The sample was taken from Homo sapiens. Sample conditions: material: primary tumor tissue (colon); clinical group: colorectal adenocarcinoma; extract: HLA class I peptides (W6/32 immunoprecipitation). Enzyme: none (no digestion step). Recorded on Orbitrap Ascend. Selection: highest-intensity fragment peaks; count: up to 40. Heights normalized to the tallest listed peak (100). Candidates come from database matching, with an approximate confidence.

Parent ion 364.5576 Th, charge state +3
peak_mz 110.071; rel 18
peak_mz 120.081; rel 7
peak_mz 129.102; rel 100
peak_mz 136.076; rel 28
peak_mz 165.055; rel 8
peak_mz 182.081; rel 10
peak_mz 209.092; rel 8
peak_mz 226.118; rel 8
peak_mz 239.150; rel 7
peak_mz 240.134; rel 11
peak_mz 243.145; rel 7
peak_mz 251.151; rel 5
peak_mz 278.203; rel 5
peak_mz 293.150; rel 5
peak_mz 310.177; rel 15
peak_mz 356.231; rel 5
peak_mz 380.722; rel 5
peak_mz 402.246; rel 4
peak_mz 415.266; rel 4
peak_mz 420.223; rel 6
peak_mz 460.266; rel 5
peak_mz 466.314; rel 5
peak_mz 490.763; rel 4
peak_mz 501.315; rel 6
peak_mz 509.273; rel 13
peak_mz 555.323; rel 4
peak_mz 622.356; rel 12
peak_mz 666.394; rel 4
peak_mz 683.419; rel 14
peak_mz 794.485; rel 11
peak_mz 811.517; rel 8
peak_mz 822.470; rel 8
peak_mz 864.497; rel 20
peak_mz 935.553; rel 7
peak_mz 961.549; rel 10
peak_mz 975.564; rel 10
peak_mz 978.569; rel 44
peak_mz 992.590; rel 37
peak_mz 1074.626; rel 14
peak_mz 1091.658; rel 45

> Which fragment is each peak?
y1+ = 182.081 | y2+ = 310.177 | y4+ = 509.273 | y5+ = 622.356 | y7+ = 864.497 | y8+ = 992.590 | y2-NH3+ = 293.150 | y3-H2O+ = 420.223 | y8-NH3+ = 975.564 | precursor+ = 1091.658 | int(NKL) = 356.231 | immonium Y = 136.076

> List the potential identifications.
1) VKNKLAQKY - 99%